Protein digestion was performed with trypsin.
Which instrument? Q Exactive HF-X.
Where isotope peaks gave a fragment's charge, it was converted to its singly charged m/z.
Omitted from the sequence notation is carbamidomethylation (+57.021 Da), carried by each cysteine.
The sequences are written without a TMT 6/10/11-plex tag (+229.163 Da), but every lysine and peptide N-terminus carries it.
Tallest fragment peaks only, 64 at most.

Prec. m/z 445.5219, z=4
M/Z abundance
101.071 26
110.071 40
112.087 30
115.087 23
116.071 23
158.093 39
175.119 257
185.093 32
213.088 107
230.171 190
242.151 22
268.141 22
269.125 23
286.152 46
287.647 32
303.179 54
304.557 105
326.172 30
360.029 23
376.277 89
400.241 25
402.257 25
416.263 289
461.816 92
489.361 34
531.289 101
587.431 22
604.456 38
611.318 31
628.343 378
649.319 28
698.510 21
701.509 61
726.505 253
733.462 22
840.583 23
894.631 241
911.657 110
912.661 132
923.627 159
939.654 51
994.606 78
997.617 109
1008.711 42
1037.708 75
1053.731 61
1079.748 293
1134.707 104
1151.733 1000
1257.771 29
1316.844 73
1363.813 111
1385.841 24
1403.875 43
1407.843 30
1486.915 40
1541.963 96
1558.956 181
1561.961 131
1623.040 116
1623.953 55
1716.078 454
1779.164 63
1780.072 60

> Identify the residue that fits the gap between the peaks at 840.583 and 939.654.
The two peaks differ by 99.071; this matches valine (V), residue mass 99.068.

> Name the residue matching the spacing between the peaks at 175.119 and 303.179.
The peaks are 128.060 apart, matching glutamine (Q) with residue mass 128.059.

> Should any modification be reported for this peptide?
No, none to report.

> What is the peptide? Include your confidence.
KRPVPDPDLQR, probability 0.99

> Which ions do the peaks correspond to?
y1+ +R at 175.119 | y2+ +Q at 303.179 | y3+ +L at 416.263 | y4+ +D at 531.289 | y5+ +P at 628.343 | b1+ +K at 587.431 | b3+ +RP at 840.583 | b4+ +V at 939.654 | b6+ +PD at 1151.733 | b8+ +PD at 1363.813 | y1-NH3+ at 158.093 | y2-NH3+ at 286.152 | y5-NH3+ at 611.318 | b2-NH3+ at 726.505 | b4-NH3++ at 461.816 | b6-NH3+ at 1134.707 | a4+ at 911.657 | int PD-CO at 185.093 | int PD at 213.088 | int LQ at 242.151 | int PDL at 326.172 | immonium Q at 101.071 | immonium R-NH3 at 112.087 | cleaved tag at 230.171

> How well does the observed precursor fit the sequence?
theoretical_mz=445.5215; error=+0.9 ppm.